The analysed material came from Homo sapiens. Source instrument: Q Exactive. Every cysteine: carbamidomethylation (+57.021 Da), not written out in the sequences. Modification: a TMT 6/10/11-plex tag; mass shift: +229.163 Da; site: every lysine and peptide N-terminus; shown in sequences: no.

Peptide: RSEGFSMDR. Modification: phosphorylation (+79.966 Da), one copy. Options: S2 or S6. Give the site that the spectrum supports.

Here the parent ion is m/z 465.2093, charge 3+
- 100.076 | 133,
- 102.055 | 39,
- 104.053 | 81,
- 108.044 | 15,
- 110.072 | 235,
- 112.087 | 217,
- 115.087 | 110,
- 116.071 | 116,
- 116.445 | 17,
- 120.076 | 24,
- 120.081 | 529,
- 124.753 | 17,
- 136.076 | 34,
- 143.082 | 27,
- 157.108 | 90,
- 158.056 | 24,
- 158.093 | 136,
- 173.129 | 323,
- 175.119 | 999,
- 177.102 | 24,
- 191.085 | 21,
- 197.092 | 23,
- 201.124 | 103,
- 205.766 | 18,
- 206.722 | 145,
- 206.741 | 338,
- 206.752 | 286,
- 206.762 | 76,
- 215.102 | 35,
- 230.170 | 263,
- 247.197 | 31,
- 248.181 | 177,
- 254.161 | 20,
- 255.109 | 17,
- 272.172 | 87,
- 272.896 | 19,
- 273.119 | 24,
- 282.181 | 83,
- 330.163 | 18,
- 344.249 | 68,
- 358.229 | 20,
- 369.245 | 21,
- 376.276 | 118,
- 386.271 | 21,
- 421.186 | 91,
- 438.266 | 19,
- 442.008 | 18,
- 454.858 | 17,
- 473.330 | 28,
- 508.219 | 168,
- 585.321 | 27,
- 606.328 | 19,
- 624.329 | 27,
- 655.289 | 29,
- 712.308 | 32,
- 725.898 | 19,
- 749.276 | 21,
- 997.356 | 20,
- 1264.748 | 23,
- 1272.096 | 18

Modification at S2 explains y4 at 508.219, y5 at 655.289 and y6 at 712.308; modification at S6 does not. It sits on S2: RS[Phospho]EGFSMDR.

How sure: 99%
Peaks accounted for: 102.06 is Imm-E, 104.05 is Imm-M, 112.09 is Imm-R-17, 120.08 is Imm-F, 157.11 is y1-18, 158.09 is y1-17, 175.12 is y1, 230.17 is intact tag, 273.12 is y2-17, 386.27 is b1, 421.19 is y3, 508.22 is y4, 655.29 is y5, 712.31 is y6